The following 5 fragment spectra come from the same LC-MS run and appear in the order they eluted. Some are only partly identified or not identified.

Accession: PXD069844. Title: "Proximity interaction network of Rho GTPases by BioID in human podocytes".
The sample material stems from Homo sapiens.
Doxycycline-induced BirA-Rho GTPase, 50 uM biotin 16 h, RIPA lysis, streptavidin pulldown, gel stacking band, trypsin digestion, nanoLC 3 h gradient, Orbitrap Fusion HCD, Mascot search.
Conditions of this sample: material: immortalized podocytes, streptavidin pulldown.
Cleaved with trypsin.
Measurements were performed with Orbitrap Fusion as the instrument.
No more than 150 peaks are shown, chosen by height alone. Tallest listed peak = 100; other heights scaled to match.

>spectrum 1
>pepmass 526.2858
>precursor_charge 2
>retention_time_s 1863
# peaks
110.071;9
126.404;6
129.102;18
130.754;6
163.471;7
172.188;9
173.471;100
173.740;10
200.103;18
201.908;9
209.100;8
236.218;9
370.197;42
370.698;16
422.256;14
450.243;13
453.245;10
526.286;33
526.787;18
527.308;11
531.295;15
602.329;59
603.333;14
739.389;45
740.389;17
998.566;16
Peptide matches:
#1 AGALHAQVER, 0.90
Theoretical neutral mass: 1050.5570 Da; Bond coverage: 4 of 9; Protein: Myb-binding protein 1A (MYBBP1A, Q9BQG0); Species: Homo sapiens; Precursor neutral mass: 1050.557 Da; Order not fixed by the main ion series: A1-A3, Q7-R10
Fragment assignments: 110.07 imm H; 200.10 b3; 370.20 y6++; 370.70 y6++ iso1; 422.26 a5; 450.24 b5; 526.29 precursor++; 526.79 precursor++ iso1; 531.30 y4; 602.33 y5; 603.33 y5 iso1; 739.39 y6; 740.39 y6 iso1

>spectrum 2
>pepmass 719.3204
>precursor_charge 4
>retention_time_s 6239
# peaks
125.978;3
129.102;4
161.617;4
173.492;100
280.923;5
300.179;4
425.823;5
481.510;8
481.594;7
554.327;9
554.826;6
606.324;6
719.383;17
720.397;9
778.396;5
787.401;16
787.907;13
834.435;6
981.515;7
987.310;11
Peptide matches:
#1 SNEHDDC(cm)QVTNPSTGHLFDLSSLSGR, 0.60
Precursor neutral mass: 2873.252 Da
Fragment assignments: 606.32 y6; 778.40 y15-H2O++; 787.40 y15++; 787.91 y15++ iso1; 834.44 y8; 981.52 y9; 987.31 b8

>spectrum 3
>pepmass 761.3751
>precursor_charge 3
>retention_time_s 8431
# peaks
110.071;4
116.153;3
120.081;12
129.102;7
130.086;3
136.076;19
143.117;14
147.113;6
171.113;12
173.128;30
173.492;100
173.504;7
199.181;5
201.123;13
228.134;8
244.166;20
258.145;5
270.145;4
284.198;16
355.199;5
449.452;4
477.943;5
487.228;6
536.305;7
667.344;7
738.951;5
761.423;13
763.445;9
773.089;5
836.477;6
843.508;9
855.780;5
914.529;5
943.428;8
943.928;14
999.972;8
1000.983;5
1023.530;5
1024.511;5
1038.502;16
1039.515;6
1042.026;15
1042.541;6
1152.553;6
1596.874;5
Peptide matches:
#1 GLLLSC(cm)IEDKNPC(cm)IFFEPK, 0.90
Theoretical neutral mass: 2281.1010 Da; Bond coverage: 8 of 18; Protein: 2-oxoisovalerate dehydrogenase subunit beta, mitochondrial (BCKDHB, P21953); Species: Homo sapiens; Precursor neutral mass: 2281.103 Da; Order not fixed by the main ion series: G1-L2, S5-K10, P12-I14, F15-E17
Fragment assignments: 120.08 imm F; 129.10 y1-H2O; 130.09 y1-NH3; 143.12 a2; 147.11 y1; 171.11 b2; 244.17 y2; 284.20 b3; 355.20 y3-H2O; 667.34 y5; 943.43 y15++; 943.93 y15++ iso1; 999.97 y16++; 1038.50 y8; 1152.55 y9

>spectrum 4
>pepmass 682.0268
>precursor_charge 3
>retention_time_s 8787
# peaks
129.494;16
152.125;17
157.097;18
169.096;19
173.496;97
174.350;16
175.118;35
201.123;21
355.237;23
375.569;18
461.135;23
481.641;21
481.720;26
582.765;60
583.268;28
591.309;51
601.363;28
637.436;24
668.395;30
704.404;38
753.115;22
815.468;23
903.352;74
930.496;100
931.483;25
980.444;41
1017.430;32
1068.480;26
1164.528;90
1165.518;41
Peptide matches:
#1 EIAGLLLAVPSC(cm)DISLTDR, 0.90
Theoretical neutral mass: 2043.0558 Da; Bond coverage: 5 of 18; Protein: KN motif and ankyrin repeat domain-containing protein 2 (KANK2, Q63ZY3); Species: Homo sapiens; Precursor neutral mass: 2043.059 Da; Order not fixed by the main ion series: E1-V9, P10-S11, C12-D13, S15-D18
Fragment assignments: 175.12 y1; 355.24 int. IAGL; 461.14 int. PSC(cm)D; 481.72 y8-H2O++; 582.77 y10++; 583.27 y10++ iso1; 591.31 y5; 704.40 y6; 980.44 y8; 1164.53 y10

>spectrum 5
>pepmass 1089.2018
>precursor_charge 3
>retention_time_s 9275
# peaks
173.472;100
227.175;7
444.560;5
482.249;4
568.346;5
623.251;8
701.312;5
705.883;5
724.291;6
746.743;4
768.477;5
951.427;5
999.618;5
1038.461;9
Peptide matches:
#1 ILVNQLSVDDVNVLTC(cm)ATGTLSNLTC(cm)NNSK, 0.60
Precursor neutral mass: 3264.584 Da
Fragment assignments: 227.18 b2; 568.35 b5; 623.25 y5; 724.29 y6; 768.48 b7; 951.43 y8; 1038.46 y9